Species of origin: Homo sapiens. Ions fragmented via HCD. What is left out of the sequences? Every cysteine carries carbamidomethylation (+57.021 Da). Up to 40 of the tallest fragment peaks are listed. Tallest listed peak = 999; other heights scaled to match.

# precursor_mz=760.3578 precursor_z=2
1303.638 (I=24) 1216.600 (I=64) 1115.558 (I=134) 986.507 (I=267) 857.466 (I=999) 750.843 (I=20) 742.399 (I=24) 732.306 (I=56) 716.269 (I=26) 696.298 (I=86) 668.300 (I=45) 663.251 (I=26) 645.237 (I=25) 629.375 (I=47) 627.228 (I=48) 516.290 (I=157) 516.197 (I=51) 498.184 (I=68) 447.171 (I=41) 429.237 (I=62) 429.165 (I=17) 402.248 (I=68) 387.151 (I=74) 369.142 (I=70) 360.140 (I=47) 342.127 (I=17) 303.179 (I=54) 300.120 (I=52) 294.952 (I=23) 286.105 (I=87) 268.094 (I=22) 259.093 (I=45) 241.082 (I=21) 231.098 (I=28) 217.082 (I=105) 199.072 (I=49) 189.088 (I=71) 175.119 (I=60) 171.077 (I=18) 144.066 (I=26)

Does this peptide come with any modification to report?
No, none to report.

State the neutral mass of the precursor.
It is 1518.701 Da, since (m/z − 1.00728) × 2 gives that value.

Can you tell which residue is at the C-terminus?
It is arginine (R).

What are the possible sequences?
DTSTEEPMLNVQR
Assignment confidence: near certain
Not ruled out: none

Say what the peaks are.
y1 (175.119), a2 (189.088), b2-H2O (199.072), b2 (217.082), internal TE (231.098), internal EE-H2O (241.082), internal EE (259.093), b3-H2O (286.105), y2 (303.179), internal TEE (360.140), b4-H2O (387.151), y3 (402.248), y7 2+ (429.237), internal STEE (447.171), b5-H2O (516.197), y4 (516.290), y5 (629.375), b6-H2O (645.237), b6 (663.251), y7 (857.466), y8 (986.507), y9 (1115.558), y10 (1216.600), y11 (1303.638)

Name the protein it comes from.
Small ribosomal subunit protein mS34 (MRPS34, P82930), residues 183 to 195.

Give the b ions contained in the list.
b2 and b6.

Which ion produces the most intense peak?
The peak at m/z 857.466 is the ion y7, which here means the last 7 residues (PMLNVQR), charge 1+.

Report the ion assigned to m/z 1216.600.
m/z 1216.600 is identified as y10, representing the last 10 residues (TEEPMLNVQR), charge 1+.